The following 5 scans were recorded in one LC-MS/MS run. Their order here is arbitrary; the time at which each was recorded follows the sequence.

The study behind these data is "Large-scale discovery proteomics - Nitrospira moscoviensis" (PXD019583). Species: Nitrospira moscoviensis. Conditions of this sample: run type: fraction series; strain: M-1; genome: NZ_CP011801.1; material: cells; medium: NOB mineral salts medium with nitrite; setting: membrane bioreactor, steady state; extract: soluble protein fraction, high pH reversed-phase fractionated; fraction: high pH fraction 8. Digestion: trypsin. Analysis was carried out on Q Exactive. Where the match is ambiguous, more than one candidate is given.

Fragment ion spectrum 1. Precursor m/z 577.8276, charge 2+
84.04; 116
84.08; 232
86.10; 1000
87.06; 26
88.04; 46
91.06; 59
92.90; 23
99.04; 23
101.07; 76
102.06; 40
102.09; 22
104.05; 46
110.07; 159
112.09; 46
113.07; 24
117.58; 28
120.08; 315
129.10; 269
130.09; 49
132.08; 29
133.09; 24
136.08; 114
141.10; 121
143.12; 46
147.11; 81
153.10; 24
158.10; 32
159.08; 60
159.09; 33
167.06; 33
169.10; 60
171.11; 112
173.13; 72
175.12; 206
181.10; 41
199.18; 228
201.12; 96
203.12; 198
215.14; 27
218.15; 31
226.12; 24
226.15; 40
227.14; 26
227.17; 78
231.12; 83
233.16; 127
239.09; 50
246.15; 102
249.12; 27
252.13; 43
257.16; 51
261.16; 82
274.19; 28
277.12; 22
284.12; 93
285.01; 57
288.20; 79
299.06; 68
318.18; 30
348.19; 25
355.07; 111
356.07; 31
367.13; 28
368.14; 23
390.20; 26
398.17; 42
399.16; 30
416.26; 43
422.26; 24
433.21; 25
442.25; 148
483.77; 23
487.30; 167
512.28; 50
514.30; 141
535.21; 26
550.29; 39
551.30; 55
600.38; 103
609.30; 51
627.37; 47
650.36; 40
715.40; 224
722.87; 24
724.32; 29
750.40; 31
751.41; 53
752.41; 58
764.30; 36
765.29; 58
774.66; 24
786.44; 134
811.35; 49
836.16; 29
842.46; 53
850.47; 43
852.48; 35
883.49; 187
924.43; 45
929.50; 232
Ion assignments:
- 175.12: y1 +R
- 274.19: y2 +V
- 416.26: y4 +AA
- 487.30: y5 +A
- 600.38: y6 +I
- 715.40: y7 +D
- 786.44: y8 +A
- 883.49: y9 +P
- 442.25: y9++
- 171.11: b2 +LG
- 257.16: y2-NH3
- 483.77: y10-H2O++
- 512.28: y11-H2O++
- 153.10: b2-H2O
- 143.12: a2
- 284.12: int. PAD
- 86.10: L/I immonium
- 88.04: D immonium
- 112.09: R-NH3 immonium
Proposed peptide: LGTPADIAAAVR
Probability: 99%
Retention time: 56.4 min

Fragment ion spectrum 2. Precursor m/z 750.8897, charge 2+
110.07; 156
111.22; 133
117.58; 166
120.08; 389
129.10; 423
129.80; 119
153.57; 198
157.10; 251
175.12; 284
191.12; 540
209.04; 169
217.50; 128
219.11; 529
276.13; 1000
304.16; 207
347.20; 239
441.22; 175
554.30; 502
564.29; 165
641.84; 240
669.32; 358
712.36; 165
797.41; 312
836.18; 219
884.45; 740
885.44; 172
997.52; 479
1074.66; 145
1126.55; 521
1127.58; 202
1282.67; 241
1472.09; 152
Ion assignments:
- 175.12: y1 +R
- 304.16: y2 +E
- 441.22: y3 +H
- 554.30: y4 +I
- 669.32: y5 +D
- 884.45: y7 +SK
- 1282.67: y11
- 641.84: y11++
- 219.11: b2 +AF
- 276.13: b3 +G
- 191.12: a2
- 129.10: int. GV-CO
- 157.10: int. GV
- 110.07: H immonium
- 120.08: F immonium
Proposed peptide: AFGVELSKDIHER
Probability: 99%
Retention time: 41.2 min

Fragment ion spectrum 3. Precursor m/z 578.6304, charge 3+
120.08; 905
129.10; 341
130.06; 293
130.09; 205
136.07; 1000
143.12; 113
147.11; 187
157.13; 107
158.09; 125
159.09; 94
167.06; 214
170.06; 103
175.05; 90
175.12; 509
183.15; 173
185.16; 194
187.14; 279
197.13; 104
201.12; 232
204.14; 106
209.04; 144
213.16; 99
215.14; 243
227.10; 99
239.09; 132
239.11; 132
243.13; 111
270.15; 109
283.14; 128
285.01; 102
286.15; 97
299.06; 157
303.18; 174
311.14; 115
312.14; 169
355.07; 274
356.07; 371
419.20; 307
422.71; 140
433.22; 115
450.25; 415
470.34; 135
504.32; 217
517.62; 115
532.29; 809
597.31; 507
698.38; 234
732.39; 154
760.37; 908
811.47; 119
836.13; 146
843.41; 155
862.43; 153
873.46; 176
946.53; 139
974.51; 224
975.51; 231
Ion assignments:
- 175.12: y1 +R
- 303.18: y3 +GA
- 450.25: y4 +F
- 597.31: y5 +F
- 873.46: y7 +LY
- 419.20: b3 +RFD
- 532.29: b4 +L
- 760.37: b6 +PM
- 974.51: b8 +TL
- 158.09: y1-NH3
- 286.15: y3-NH3
- 433.22: y4-NH3
- 843.41: b7-H2O
- 422.71: b7-NH3++
- 187.14: int. TL-CO
- 197.13: int. TL-H2O
- 215.14: int. TL
- 283.14: int. YF-CO
- 311.14: int. YF
- 120.08: F immonium
- 136.07: Y immonium
- 975.51: b8 13C
Proposed peptide: RFDLPMTLYFFGAR
Probability: 99%
Retention time: 100.1 min

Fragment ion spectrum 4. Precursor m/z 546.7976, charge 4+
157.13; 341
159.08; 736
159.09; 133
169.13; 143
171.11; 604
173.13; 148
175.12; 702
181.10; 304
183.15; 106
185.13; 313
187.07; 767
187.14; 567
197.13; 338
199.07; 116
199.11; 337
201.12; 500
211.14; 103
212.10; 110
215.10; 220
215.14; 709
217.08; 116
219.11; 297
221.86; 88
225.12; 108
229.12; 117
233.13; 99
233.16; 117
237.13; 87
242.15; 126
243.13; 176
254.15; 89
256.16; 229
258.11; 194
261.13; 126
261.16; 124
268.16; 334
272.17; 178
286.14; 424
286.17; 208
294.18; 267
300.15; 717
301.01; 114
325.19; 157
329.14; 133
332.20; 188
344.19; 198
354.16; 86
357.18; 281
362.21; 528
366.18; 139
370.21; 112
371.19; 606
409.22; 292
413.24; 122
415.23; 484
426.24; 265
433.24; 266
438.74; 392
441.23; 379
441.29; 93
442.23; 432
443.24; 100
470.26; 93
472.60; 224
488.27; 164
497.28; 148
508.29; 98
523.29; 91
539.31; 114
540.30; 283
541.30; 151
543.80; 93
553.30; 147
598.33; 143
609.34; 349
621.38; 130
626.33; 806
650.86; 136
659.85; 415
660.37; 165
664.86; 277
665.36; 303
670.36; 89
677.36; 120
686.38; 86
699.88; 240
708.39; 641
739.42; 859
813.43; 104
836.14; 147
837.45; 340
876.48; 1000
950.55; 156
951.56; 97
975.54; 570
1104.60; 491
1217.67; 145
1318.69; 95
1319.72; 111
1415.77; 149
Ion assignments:
- 175.12: y1 +R
- 539.31: y4 +NIH
- 626.33: y5 +S
- 739.42: y6 +L
- 370.21: y6++
- 876.48: y7 +H
- 438.74: y7++
- 975.54: y8 +V
- 488.27: y8++
- 1104.60: y9 +E
- 1217.67: y10 +I
- 609.34: y10++
- 659.85: y11++ +T
- 1415.77: y12 +P
- 708.39: y12++
- 472.60: y12+++
- 187.07: b2 +DA
- 300.15: b3 +L
- 371.19: b4 +A
- 442.23: b5 +A
- 541.30: b6 +V
- 543.80: y9-H2O++
- 650.86: y11-H2O++
- 699.88: y12-NH3++
- 813.43: y14-H2O++
- 523.29: b6-H2O
- 159.08: a2
- 157.13: int. AL-CO
- 171.11: int. AV
- 173.13: int. LS-CO
- 181.10: int. PT-H2O
- 183.15: int. LP-CO
- 185.13: int. AL
- 187.14: int. TI-CO
- 197.13: int. TI-H2O
- 199.11: int. PT
- 201.12: int. LS
- 211.14: int. LP
- 215.10: int. VD
- 215.14: int. TI
- 225.12: int. IE-H2O
- 229.12: int. DL
- 237.13: int. VH
- 242.15: int. AAV
- 243.13: int. IE
- 256.16: int. ALA
- 286.14: int. AVD
- 357.18: int. AAVD
- 366.18: int. EVH
- 441.23: int. PTIE
- 540.30: int. PTIEV
- 677.36: int. PTIEVH
Proposed peptide: DALAAVDLPTIEVHLSNIHR
Probability: 99%
Retention time: 82.0 min

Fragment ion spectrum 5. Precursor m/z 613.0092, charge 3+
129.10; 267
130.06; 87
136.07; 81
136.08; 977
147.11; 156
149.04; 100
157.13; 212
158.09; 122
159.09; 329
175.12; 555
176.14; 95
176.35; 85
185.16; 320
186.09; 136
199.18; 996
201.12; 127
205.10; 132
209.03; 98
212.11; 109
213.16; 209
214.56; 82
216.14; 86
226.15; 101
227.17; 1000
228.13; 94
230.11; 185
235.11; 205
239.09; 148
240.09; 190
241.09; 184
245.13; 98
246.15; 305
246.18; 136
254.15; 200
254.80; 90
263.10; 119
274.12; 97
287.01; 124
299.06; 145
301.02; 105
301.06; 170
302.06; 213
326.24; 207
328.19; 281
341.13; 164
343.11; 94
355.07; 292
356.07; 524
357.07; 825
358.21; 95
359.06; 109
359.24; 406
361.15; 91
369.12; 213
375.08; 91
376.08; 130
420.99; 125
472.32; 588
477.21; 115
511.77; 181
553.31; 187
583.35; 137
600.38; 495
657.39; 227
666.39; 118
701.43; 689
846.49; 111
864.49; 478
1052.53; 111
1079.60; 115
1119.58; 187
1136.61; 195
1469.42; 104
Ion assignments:
- 175.12: y1 +R
- 246.15: y2 +A
- 359.24: y3 +I
- 472.32: y4 +L
- 600.38: y5 +Q
- 864.49: y7 +YT
- 227.17: b2 +IL
- 326.24: b3 +V
- 701.43: b6 +LDF
- 1136.61: b10
- 158.09: y1-NH3
- 583.35: y5-NH3
- 846.49: y7-H2O
- 1119.58: b10-NH3
- 199.18: a2
- 185.16: int. LV-CO
- 205.10: int. FG
- 213.16: int. LV
- 230.11: int. TQ
- 235.11: int. DF-CO
- 263.10: int. DF
- 328.19: int. VLD
- 136.08: Y immonium
Proposed peptide: ILVLDFGSQYTQLIAR
Probability: 99%
Retention time: 100.6 min